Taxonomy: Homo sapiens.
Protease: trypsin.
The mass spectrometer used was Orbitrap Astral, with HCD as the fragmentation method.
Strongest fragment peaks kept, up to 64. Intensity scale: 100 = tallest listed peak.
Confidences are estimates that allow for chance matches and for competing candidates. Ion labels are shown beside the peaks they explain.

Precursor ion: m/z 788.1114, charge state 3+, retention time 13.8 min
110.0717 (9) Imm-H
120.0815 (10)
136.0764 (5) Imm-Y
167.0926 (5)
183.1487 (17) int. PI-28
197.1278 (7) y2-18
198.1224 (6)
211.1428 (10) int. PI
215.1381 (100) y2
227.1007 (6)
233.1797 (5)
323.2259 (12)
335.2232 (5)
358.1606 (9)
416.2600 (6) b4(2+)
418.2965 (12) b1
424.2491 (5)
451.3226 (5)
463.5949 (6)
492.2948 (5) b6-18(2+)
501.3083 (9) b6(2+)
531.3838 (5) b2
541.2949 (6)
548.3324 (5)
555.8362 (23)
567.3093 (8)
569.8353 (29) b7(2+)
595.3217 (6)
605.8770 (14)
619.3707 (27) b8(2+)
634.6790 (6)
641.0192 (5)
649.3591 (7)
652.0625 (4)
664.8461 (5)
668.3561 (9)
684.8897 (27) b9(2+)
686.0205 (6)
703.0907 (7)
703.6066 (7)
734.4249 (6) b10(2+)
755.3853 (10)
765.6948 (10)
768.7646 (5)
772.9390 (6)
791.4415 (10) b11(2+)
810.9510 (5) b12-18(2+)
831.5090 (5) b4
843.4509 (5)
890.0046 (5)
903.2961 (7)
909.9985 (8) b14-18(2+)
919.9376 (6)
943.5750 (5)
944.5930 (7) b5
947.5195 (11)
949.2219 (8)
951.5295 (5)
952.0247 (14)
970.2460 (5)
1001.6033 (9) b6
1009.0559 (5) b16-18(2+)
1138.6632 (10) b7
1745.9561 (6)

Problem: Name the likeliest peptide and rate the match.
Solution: (tmtpro)-LLHYLGHVMVNGPTTPIPV
Estimated probability: 99%